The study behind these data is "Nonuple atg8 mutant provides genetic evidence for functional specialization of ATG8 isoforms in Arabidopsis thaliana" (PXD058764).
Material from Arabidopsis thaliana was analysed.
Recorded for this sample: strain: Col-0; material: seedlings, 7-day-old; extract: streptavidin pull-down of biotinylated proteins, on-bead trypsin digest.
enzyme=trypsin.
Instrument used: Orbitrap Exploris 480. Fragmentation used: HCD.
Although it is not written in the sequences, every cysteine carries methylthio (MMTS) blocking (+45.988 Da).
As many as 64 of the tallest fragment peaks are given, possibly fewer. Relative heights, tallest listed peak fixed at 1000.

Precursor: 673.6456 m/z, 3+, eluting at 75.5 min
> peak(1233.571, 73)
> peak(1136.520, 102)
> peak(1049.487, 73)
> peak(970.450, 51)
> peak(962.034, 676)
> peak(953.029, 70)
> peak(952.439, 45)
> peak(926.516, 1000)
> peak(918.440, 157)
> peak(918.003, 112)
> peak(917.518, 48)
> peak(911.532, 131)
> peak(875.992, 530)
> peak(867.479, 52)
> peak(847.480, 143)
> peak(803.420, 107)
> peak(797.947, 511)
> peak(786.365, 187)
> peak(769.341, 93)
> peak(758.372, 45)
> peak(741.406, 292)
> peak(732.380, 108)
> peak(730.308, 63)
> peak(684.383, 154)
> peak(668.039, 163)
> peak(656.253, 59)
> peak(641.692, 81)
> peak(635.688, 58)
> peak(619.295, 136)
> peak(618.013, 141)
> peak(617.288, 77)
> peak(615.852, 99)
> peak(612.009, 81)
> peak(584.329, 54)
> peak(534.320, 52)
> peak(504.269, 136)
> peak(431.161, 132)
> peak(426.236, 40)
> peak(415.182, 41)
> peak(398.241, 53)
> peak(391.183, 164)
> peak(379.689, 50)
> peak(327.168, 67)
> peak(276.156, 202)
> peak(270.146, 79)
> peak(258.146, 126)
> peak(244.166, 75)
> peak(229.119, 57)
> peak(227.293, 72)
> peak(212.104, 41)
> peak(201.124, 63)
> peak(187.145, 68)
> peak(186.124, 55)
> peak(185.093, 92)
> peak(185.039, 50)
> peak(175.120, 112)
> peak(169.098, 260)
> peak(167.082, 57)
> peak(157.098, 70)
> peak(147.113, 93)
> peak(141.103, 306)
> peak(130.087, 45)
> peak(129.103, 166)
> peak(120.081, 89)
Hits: {"GKEEDNLPSMDALDIN(deam)EK": 0.99}
Explained intensity: 31%
Measured neutral mass: 2017.915 Da
Stretches of unproven order: G1-K2, E3-L7
Peak labels: y1-H2O+ = 129.103, y1-NH3+ = 130.087, y1+ = 147.113, b2-NH3+ = 169.098, b2+ = 186.124, y2-H2O+ = 258.146, y2+ = 276.156, y3+ = 391.183, internal DALD = 415.182, internal PSMD = 431.161, y4+ = 504.269, y11++ = 617.288, y5+ = 619.295, b6-NH3+ = 656.253, y6+ = 732.380, a7+ = 758.372, b7-NH3+ = 769.341, b7+ = 786.365, y7+ = 803.420, y8+ = 918.440, b9-H2O+ = 952.439, b9+ = 970.450, y9+ = 1049.487, y10+ = 1136.520, y11+ = 1233.571